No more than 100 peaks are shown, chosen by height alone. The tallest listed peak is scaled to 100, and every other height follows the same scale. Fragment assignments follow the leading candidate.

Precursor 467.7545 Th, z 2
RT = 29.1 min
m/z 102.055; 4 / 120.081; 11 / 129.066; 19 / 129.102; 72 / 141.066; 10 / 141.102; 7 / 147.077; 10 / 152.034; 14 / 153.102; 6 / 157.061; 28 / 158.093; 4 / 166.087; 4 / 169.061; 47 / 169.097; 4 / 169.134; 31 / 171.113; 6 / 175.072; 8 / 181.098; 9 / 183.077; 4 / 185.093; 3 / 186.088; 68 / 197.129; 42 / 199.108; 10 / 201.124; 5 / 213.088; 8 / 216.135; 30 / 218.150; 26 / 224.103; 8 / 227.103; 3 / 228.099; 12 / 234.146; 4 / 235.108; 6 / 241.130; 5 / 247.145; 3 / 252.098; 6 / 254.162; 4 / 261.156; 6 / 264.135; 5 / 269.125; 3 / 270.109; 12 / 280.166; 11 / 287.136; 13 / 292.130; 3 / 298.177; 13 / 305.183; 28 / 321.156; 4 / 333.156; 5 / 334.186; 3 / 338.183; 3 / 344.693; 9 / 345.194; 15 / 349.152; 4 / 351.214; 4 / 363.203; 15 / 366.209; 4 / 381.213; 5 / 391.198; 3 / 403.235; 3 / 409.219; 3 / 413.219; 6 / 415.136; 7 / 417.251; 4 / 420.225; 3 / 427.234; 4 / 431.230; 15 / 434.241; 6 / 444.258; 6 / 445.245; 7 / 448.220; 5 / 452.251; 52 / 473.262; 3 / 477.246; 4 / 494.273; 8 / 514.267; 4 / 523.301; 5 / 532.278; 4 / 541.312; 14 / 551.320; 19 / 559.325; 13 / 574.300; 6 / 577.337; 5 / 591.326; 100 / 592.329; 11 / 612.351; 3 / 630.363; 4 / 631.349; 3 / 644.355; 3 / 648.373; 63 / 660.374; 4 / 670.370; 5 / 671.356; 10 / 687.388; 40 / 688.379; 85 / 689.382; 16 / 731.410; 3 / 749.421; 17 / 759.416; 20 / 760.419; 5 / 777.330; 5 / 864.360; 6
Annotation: 218.150 is y2 +KA; 305.183 is y3 +S; 452.251 is y4 +F; 551.320 is y5 +V; 648.373 is y6 +P; 749.421 is y7 +T; 186.088 is b2 +GQ; 287.136 is b3 +T; 201.124 is y2-17; 434.241 is y4-18; 630.363 is y6-18; 631.349 is y6-17; 731.410 is y7-18; 366.209 is y7-18(2+); 169.061 is b2-17; 269.125 is b3-18; 270.109 is b3-17; 158.093 is a2; 280.166 is internal-TPV-18; 298.177 is internal-TPV; 345.194 is internal-FSK-18; 363.203 is internal-FSK; 431.230 is internal-PVFS; 445.245 is internal-TPVF; 559.325 is internal-PVFSK; 120.081 is F immonium
Hits: {"GQTPVFSKA": 0.99}
Modified residues: none
Calculated monoisotopic mass: 933.4920 Da
Precursor error: +2.6 ppm
Intensity explained: 36%
Bond coverage: 6 of 8
Likely interfering peptide: SSAPPRTAF (2+, m/z 467.24): 166.087 is y1; 175.072 is b2; 494.273 is y4; 591.326 is y5; 688.379 is y6; 759.416 is y7

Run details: Sample organism: Homo sapiens. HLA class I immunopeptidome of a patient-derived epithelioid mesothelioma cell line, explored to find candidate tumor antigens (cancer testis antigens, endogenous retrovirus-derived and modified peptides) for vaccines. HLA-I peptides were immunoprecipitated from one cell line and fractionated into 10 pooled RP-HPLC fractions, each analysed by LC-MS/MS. No protease digestion was performed before the peptides were measured. Note that the instrument was Orbitrap Fusion.